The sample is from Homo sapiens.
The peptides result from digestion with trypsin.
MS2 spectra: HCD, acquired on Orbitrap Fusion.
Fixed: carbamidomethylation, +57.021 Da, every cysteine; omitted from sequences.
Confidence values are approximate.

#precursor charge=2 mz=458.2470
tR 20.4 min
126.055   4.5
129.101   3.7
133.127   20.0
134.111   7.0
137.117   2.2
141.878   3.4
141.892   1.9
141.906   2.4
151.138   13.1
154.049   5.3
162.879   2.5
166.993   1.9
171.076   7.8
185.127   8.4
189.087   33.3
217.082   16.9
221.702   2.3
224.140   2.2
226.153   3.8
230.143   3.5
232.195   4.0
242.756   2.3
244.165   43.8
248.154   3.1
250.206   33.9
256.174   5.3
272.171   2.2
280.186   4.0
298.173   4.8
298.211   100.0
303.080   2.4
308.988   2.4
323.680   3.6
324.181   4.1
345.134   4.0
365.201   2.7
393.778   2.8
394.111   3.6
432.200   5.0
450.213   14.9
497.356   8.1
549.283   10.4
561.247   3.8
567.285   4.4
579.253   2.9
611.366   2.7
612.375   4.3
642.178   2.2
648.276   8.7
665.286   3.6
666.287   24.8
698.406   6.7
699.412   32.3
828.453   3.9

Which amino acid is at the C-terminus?
It is lysine (K).

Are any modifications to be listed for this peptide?
Yes, specifically a SILAC label on K5 and a SILAC label on K8.

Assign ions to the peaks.
y_2	250.206
a_2	189.087
y_6	699.412
b_6	666.287
y_1-18	133.127
b_2	217.082
internal-SDK(+4)D	450.213
y_1	151.138
b_6-18	648.276
y_4	497.356
y_1-17	134.111
y_5	612.375
y_2-18	232.195
y_7	828.453

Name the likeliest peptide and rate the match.
SESDK(+4)DVK(+4), near certain

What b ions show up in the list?
b2 and b6.

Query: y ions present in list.
y1, y2, y4, y5, y6 and y7.

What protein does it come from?
Serine/arginine-rich splicing factor 11 (SRSF11, Q05519), residues 412 to 419.